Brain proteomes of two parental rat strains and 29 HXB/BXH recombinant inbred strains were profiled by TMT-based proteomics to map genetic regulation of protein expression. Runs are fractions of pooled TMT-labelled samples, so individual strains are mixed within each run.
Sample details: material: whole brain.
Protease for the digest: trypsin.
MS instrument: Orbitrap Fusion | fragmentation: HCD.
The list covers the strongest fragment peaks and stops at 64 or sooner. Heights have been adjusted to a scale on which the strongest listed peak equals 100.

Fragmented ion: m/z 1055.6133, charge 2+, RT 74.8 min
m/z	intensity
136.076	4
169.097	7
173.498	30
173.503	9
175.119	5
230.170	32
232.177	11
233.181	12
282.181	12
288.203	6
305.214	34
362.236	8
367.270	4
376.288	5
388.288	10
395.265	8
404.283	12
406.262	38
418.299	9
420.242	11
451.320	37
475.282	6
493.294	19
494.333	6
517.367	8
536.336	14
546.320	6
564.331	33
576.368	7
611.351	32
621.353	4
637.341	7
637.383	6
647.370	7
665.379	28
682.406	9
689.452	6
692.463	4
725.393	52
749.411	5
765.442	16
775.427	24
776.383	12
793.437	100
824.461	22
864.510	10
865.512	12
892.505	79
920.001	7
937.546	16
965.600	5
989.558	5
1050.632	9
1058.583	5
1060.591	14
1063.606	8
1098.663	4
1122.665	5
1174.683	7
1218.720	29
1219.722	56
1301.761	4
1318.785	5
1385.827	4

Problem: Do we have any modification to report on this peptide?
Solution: Yep: a TMTpro tag on the N-terminus, carbamidomethylation on C13 and a TMTpro tag on K14.

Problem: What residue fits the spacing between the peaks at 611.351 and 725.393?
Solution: A difference of 114.042 is observed; it matches asparagine (N), residue mass 114.043.

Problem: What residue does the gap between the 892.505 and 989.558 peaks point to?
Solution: The distance between the peaks is 97.053, which fits the residue mass of proline (P), 97.053.

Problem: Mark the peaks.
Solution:
451.320,y1
611.351,y2
725.393,y3
824.461,y4
937.546,y5
1050.632,y6
1218.720,y8
406.262,b1
493.294,b2
564.331,b3
665.379,b4
793.437,b5
892.505,b6
989.558,b7
1060.591,b8
1385.827,b11
765.442,y11-NH3^2+
475.282,b2-H2O
546.320,b3-H2O
647.370,b4-H2O
775.427,b5-H2O
536.336,a3
637.383,a4
864.510,a6
169.097,internal PA
282.181,internal PAL
395.265,internal PALL
494.333,internal PALLV
305.214,tag ion

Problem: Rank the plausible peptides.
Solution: [TMTpro]-TSATQVPALLVNC[Carbamidomethyl]K[TMTpro] (prob. 0.99)